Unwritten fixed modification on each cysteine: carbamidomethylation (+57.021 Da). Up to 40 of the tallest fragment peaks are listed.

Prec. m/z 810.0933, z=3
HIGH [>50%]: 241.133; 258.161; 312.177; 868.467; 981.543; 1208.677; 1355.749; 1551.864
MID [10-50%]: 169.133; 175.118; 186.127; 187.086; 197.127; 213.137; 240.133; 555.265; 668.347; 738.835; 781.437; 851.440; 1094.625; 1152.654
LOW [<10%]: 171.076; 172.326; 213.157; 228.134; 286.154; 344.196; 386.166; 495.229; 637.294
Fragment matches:
169.133	internal-PV-CO
175.118	y1
197.127	internal-PV
228.134	internal-IN
258.161	a2
286.154	b2
312.177	y2
344.196	internal-PVF
555.265	y4
668.347	y5
781.437	y6
851.440	y7-NH3
868.467	y7
981.543	y8
1094.625	y9
1208.677	y11
1355.749	y12
1551.864	y14
Leading candidate: WVSGTSASTPVFGGILSLINEHR
Match confidence: 99%
Close rivals: nothing close
Matched intensity: 74%
Backbone bonds with an ion: 12 of 22
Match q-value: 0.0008
Taxon: Homo sapiens
Neutral mass: 2427.258 Da
Residues the ladder does not order: W1-V2, S3-T9, P10-V11, N20-E21

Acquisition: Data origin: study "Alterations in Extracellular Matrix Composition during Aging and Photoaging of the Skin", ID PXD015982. Sampled organism(s): Homo sapiens. Cryo-milled skin was extracted step-wise into a cellular fraction (NaCl/CHAPS), a soluble ECM fraction (chaotrope) and an insoluble ECM fraction (CNBr digest). Each fraction was digested by FASP with trypsin and analysed by nanoLC C18 120-min gradient on an LTQ Orbitrap Velos with top-20 CID. Experimental condition: material: skin, inner arm (sun-protected); extract: cellular fraction (NaCl/CHAPS). Protease for the digest: trypsin. For these measurements the instrument was LTQ Orbitrap Velos.